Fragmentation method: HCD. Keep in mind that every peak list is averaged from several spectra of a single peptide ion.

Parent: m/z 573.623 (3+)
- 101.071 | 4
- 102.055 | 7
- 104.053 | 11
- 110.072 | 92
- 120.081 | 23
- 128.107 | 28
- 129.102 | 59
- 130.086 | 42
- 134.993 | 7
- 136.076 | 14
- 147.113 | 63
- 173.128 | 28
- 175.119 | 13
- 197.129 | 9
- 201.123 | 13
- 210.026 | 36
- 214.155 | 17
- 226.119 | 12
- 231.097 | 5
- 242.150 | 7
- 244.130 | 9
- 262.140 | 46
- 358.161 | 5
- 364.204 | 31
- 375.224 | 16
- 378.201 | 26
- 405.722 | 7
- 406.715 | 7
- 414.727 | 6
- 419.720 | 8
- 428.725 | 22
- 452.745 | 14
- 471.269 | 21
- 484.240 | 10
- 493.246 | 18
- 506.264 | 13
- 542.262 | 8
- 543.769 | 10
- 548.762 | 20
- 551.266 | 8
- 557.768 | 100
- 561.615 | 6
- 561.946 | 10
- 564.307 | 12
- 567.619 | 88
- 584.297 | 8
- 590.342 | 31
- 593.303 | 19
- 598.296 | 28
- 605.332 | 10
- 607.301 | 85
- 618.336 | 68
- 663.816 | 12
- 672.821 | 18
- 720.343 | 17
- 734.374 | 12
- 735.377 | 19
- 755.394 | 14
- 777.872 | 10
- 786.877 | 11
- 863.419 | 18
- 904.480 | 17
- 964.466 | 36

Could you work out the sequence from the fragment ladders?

A precursor at m/z 573.623 with charge 3+ means a neutral mass of 1717.847 Da.

Reading the y ions from the C-terminus, with water plus a proton (19.018) as the start:
y1 147.113: +128.095 = K
y2 262.140: +115.027 = D
y3 375.224: +113.084 = L/I
y4 506.264: +131.040 = M
y5 605.332: +99.068 = V
y6 734.374: +129.042 = E
y7 863.419: +129.045 = E
y8 964.466: +101.047 = T
Taking the last y ion from MH+ leaves 754.39 = a gap that this step does not resolve

The b ions, taken from the N-terminus, build up from a proton (1.007):
b? 471.269: +470.262 = a gap that this step does not resolve
b? 618.336: +147.067 = F
b? 755.394: +137.058 = H

From these steps alone: <470.262>FHTEEVMLDK. Read L as L or I.

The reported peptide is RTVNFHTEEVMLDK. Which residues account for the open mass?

RTVN weighs 470.260, for the gap of 470.262.
The peptide's calculated mass is 1717.846 Da.

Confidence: almost certain, 99%
Labelled peaks: 102.055: immonium E, 104.053: immonium M, 110.072: immonium H, 120.081: immonium F, 129.102: y1-H2O, 130.086: y1-NH3, 147.113: y1, 173.128: int TV-CO, 201.123: int TV, 231.097: int TE, 244.130: y2-H2O, 262.140: y2, 358.161: int EEV, 375.224: y3, 378.201: b6^2, 419.720: b7-H2O^2, 428.725: b7^2, 471.269: b4, 484.240: b8-H2O^2, 493.246: b8^2, 506.264: y4, 542.262: y9-H2O^2, 548.762: b9-H2O^2, 551.266: y9^2, 557.768: b9^2, 567.619: precursor-H2O^3, 590.342: a5, 598.296: b10-H2O^2, 605.332: y5, 607.301: b10^2, 618.336: b5, 663.816: b11-H2O^2, 672.821: b11^2, 734.374: y6, 755.394: b6, 777.872: b13-H2O^2, 786.877: b13^2, 863.419: y7, 964.466: y8